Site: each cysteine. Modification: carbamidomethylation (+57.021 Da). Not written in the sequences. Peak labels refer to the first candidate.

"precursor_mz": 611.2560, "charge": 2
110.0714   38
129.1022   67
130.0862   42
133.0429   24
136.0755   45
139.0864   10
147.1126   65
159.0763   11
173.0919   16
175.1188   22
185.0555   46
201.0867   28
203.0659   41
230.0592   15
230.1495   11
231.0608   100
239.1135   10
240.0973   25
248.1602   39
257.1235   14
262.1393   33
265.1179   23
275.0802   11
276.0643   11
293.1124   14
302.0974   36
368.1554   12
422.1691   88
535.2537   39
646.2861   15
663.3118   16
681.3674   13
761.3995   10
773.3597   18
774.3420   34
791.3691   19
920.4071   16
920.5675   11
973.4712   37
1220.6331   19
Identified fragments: y1 +K (147.11), y2 +D (262.14), y3 +C (422.17), y4 +I (535.25), y5 +Q (663.31), y6 +Q (791.37), y7 +E (920.41), b2 +DD (231.06), b3 +A (302.10), y1-H2O (129.10), y1-NH3 (130.09), y5-NH3 (646.29), y6-H2O (773.36), y6-NH3 (774.34), a2 (203.07), int AE-CO (173.09), int AE (201.09), int QQ (257.12), int CD (276.06), imm. C(cam) (133.04)
First choice: DDAEQQICDK (confident)
Modifications: only the fixed ones | Monoisotopic mass: 1220.4979 Da | Bond coverage: 8 of 9 | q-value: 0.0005 | Order taken from the database: none

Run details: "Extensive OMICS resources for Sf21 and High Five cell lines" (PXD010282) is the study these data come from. Species listed for the study: Spodoptera frugiperda and Trichoplusia ni. Sample conditions: strain: Sf21; material: cells; extract: tryptic peptides, high pH reversed-phase prefractionated; method: MaxQuant Andromeda peak list, HCD FTMS. The protein sample was treated with trypsin for digestion. Charge deconvolution was applied to those fragments whose charge was readable.